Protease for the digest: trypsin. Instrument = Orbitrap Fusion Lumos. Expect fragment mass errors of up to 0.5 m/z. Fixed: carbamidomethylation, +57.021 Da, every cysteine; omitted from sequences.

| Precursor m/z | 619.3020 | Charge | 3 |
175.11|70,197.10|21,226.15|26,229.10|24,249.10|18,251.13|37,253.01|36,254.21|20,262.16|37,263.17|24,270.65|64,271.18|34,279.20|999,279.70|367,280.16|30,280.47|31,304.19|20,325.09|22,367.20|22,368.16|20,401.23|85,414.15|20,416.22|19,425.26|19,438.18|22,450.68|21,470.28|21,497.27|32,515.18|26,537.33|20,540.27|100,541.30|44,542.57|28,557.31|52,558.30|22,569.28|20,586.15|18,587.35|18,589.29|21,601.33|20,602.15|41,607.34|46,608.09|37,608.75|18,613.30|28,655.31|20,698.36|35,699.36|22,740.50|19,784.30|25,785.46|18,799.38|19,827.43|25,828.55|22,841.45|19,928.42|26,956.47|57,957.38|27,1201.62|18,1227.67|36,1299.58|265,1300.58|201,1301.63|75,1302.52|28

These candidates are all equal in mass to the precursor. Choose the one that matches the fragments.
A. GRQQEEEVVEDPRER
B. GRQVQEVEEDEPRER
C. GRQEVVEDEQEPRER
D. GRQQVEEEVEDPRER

D, sequence GRQQVEEEVEDPRER.

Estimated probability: 0.99
Assigned peaks: 175.11: y1 | 197.10: b2-NH3 | 279.20: y4++ | 304.19: y2 | 325.09: b3-NH3 | 401.23: y6++ | 414.15: b7++ | 450.68: y7++ | 470.28: b4 | 515.18: y8++ | 540.27: y4-NH3 | 557.31: y4 | 558.30: y4 M+1 | 569.28: b5 | 698.36: b6 | 827.43: b7 | 956.47: b8 | 957.38: b8 M+1 | 1299.58: b11 | 1300.58: b11 M+1